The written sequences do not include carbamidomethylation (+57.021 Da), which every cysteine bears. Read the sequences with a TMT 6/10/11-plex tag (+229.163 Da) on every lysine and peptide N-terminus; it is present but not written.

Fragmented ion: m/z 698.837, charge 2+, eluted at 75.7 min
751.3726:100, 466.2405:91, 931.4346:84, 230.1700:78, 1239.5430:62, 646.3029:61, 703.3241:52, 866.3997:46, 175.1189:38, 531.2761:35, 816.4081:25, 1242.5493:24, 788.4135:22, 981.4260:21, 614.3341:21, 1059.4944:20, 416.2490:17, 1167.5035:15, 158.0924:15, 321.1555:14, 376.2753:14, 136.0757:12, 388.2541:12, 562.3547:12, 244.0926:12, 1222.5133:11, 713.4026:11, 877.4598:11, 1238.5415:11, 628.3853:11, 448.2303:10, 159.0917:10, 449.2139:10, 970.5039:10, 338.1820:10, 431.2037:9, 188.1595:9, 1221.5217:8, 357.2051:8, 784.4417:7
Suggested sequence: WDDGLDQYR - 99%
Modified residues: only the fixed ones | Intensity explained: 76% | Bond coverage: 8 of 8 | Order not fixed by the main ion series: none
Peak identities: 175.1189 y1 | 338.1820 y2 | 466.2405 y3 | 751.3726 y6 | 866.3997 y7 | 981.4260 y8 | 416.2490 b1 | 531.2761 b2 | 646.3029 b3 | 703.3241 b4 | 816.4081 b5 | 931.4346 b6 | 1059.4944 b7 | 158.0924 y1-NH3 | 321.1555 y2-NH3 | 448.2303 y3-H2O | 449.2139 y3-NH3 | 388.2541 a1 | 788.4135 a5 | 244.0926 int DQ | 136.0757 immonium Y | 159.0917 immonium W | 230.1700 cleaved tag

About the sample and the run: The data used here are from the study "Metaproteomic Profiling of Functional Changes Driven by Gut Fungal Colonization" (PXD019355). The origin of the sample is Mus musculus. Recorded for this sample: material: jejunal tissue. The peptides result from digestion with trypsin. Fragment spectra were generated by HCD and measured on Orbitrap Fusion Lumos.